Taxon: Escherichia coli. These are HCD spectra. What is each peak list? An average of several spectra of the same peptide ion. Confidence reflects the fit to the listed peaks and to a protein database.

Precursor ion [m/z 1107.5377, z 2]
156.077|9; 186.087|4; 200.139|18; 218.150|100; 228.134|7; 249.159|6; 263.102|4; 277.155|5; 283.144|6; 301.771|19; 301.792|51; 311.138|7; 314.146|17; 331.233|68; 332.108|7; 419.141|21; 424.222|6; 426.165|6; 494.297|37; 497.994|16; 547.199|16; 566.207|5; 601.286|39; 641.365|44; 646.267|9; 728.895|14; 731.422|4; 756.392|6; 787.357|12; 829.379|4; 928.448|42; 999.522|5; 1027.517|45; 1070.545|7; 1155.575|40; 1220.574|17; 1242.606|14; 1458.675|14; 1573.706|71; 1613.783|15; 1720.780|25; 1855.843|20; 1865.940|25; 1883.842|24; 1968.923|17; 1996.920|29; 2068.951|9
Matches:
1. ANQMRPMVVQSSEDFYLAK (0.99)
PTMs: none | Molecular formula: C96H152N26O30S2 | Theoretical neutral mass: 2213.0609 Da | Matched intensity: 80% | Bond coverage: 13 of 18 | From protein: Beta-barrel assembly-enhancing protease (bepA, P66948) | Residues: 260-278 | Organism: Escherichia coli | Stretches of unproven order: A1-N2, M4-R5, P6-M7, S12-E13, A18-K19
Ions assigned: 186.087 b2; 200.139 y2-H2O; 218.150 y2; 228.134 int(VQ); 249.159 int(YL-CO); 263.102 int(DF); 277.155 int(YL); 283.144 int(FY-CO); 311.138 int(FY); 314.146 b3; 331.233 y3; 332.108 int(SED); 419.141 int(SSED); 424.222 int(FYL); 426.165 int(DFY); 494.297 y4; 601.286 b5; 641.365 y5; 756.392 y6; 787.357 b14++; 829.379 b7; 928.448 b8; 999.522 a9; 1027.517 b9; 1155.575 b10; 1242.606 b11; 1458.675 b13; 1573.706 b14; 1613.783 y14; 1720.780 b15; 1855.843 a16; 1883.842 b16; 1968.923 a17; 1996.920 b17